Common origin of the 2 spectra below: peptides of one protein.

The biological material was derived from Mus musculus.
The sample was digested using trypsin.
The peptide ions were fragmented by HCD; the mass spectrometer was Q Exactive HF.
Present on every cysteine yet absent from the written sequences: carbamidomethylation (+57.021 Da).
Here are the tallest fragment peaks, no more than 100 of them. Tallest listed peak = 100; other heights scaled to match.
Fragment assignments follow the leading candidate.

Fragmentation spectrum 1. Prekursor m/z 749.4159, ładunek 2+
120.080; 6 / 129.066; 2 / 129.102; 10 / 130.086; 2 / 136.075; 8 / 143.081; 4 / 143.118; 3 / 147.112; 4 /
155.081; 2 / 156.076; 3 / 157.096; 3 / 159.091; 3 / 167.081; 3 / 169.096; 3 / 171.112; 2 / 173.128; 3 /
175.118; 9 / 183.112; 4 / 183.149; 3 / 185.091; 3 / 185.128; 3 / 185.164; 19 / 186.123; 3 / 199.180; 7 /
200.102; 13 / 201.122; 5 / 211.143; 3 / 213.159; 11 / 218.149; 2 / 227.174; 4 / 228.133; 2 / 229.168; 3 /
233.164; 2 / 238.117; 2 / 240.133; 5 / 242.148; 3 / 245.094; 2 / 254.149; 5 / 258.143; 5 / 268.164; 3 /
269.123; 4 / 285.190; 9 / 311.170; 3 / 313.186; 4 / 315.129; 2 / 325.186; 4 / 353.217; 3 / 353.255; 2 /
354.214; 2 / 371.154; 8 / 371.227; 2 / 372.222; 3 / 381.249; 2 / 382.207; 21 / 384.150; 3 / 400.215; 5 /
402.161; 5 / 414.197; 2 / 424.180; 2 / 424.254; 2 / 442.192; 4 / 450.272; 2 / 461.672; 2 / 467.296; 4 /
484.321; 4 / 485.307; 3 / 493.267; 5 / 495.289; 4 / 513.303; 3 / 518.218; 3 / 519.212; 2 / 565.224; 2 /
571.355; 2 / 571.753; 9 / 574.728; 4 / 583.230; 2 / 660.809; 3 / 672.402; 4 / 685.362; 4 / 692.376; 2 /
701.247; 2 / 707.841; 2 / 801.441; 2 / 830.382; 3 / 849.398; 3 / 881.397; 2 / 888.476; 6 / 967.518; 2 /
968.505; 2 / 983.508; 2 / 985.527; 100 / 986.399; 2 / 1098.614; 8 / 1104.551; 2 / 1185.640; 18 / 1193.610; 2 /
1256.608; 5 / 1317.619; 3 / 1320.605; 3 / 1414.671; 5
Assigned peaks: y1 +R 175.118 | y4 +PLV 484.321 | y5 +S 571.355 | y6 +T 672.402 | y7 +E 801.441 | y8 +S 888.476 | y9 +P 985.527 | y9^2+ 493.267 | y10 +L 1098.614 | y11 +S 1185.640 | b2 +AA 143.081 | b3 +G 200.102 | b4 +L 313.186 | b5 +S 400.215 | b6 +L 513.303 | y4-NH3 467.296 | y9-H2O 967.518 | y9-NH3 968.505 | b5-H2O 382.207 | b6-H2O 495.289 | a4 285.190 | a5 372.222 | a6 485.307 | internal AG 129.066 | internal GL-CO 143.118 | internal PS-CO 157.096 | internal PS-H2O 167.081 | internal GL 171.112 | internal LS-CO 173.128 | internal LS-H2O 183.112 | internal LP-CO 183.149 | internal PS 185.091 | internal LV-CO 185.164 | internal LS 201.122 | internal LP 211.143 | internal LV 213.159 | internal GLS-H2O 240.133 | internal AGL 242.148 | internal GLS 258.143 | internal GLSL 371.227
Plausible peptides:
#1 AAGLSLPSETSPLVR: high

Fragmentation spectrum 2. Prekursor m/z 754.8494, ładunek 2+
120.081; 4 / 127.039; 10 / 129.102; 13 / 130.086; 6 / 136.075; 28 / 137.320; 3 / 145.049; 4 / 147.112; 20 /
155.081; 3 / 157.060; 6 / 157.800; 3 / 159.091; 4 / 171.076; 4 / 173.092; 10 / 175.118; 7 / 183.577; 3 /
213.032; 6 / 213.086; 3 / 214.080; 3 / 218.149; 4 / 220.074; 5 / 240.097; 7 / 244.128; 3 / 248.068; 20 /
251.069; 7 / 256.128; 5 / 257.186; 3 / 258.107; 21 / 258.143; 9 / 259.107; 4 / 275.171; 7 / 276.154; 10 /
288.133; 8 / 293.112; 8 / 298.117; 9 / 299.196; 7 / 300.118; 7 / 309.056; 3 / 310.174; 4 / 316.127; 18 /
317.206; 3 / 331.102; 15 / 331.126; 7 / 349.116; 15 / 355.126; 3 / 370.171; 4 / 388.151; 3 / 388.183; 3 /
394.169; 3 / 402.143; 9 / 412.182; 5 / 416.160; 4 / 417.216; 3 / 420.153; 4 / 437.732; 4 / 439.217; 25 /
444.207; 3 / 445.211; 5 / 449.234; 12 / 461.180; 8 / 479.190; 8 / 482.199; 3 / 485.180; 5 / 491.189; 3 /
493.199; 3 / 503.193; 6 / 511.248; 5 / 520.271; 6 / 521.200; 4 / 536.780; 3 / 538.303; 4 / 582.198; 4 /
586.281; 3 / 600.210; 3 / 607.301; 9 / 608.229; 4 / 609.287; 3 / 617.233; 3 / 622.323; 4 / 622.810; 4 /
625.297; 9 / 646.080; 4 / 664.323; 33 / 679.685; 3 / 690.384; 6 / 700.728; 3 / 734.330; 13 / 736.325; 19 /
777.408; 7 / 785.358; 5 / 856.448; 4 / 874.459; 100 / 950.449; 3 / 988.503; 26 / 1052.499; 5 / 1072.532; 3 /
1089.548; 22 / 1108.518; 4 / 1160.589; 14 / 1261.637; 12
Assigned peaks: y1 +K 147.112 | y2 +A 218.149 | y3 +G 275.171 | y5 +SS 449.234 | y6 +A 520.271 | y7 +S 607.301 | y8 +G 664.323 | y9 +I 777.408 | y10 +P 874.459 | y10^2+ 437.732 | y11 +N 988.503 | y12 +T 1089.548 | y13 +A 1160.589 | y14 +T 1261.637 | b2 +SC 248.068 | b3 +T 349.116 | b4 +A 420.153 | b5 +T 521.200 | y1-H2O 129.102 | y1-NH3 130.086 | y3-NH3 258.143 | y10-H2O 856.448 | y12-NH3 1072.532 | y14-NH3^2+ 622.810 | b3-H2O 331.102 | b4-H2O 402.143 | b5-H2O 503.193 | b6-H2O 617.233 | a2 220.074 | internal TA-H2O 155.081 | internal TA 173.092 | internal TATN 388.183
Plausible peptides:
#1 SCTATNPIGSASSGAK: high

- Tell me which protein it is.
  Titin (Ttn, A2ASS6).